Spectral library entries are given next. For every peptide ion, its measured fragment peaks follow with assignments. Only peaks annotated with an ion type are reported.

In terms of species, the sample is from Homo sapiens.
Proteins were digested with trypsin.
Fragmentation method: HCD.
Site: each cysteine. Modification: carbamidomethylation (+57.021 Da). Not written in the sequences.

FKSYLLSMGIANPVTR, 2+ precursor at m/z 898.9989
<peaks>
1521.834;488 b14
1271.728;409 y12
1158.640;790 y11
1045.546;999 y10
1027.540;134 b9
970.522;193 b8
958.522;170 y9
890.481;378 prec-NH3++
827.482;692 y8
752.439;360 b6
657.372;441 y6
472.289;152 y4
364.190;152 int. SYL
276.171;222 b2
258.161;86 b2-H2O
</peaks>
Match probability: 95%

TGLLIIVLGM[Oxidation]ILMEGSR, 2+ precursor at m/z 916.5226
<peaks>
1447.790;114 y13
1383.812;115 y13-CH4SO
1334.705;572 y12
1270.721;499 y12-CH4SO
1221.631;629 y11
1157.640;385 y11-CH4SO
1122.568;695 y10
1058.565;335 y10-CH4SO
1009.480;999 y9
952.467;94 y8
945.479;746 y9-CH4SO
823.562;80 b8
805.422;94 y7
710.483;355 b7
692.469;107 b7-H2O
692.342;235 y6
611.411;380 b6
583.418;76 a6
579.257;272 y5
498.330;667 b5
480.318;244 b5-H2O
470.333;249 a5
448.216;125 y4
385.244;865 b4
367.233;134 b4-H2O
357.251;231 a4
319.174;356 y3
284.197;67 int. GLL
272.161;743 b3
227.175;103 int. LL
199.181;75 int. LL-CO
</peaks>
Match probability: 99%

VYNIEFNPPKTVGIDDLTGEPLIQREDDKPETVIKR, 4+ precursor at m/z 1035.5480
<peaks>
1630.388;118 y29++
1581.871;139 y28++
1469.295;217 y26++
1410.264;113 y25-NH3++
1369.230;185 y24++
1293.027;129 y34+++
1284.672;407 y22++ isotope
1284.180;228 y22++
1275.665;130 y22-NH3++
1226.668;233 y21++
1217.315;156 y32+++
1174.307;130 y31+++
1169.152;184 y20++
1112.599;594 y19++
1104.102;120 y19-NH3++
1087.255;643 y29+++
1085.636;158 y9
1062.075;727 y18++
1033.575;131 y17++
970.609;675 y8
969.043;982 y16++
880.422;131 b7
842.516;187 y7
619.312;107 b5
580.346;145 int. PPKTVG
523.328;165 int. PPKTV
504.246;131 int. NIEF
490.268;211 b4
462.271;200 a4
421.758;134 y7++
377.182;999 b3
357.178;201 int. NIE
323.209;214 int. PPK
278.114;305 int. YN
263.139;389 b2
262.119;85 int. FN
235.144;553 a2
228.135;195 int. NI
200.140;253 y3-NH3++
175.119;419 y1
136.076;431 Imm-Y
</peaks>
Match probability: 99%

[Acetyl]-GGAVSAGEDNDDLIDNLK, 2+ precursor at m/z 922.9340
<peaks>
1360.633;128 y12
1059.525;46 y9
830.469;54 y7
715.432;87 y6
602.351;121 y5
489.266;259 y4
467.229;39 b6-H2O
460.129;39 int. DNDD
414.199;73 b5
396.188;221 b5-H2O
374.241;112 y3
327.167;271 b4
299.171;105 a4
260.197;32 y2
228.098;999 b3
200.103;203 a3
187.108;46 int. VS
157.061;138 b2
147.114;51 y1
</peaks>
Match probability: 99%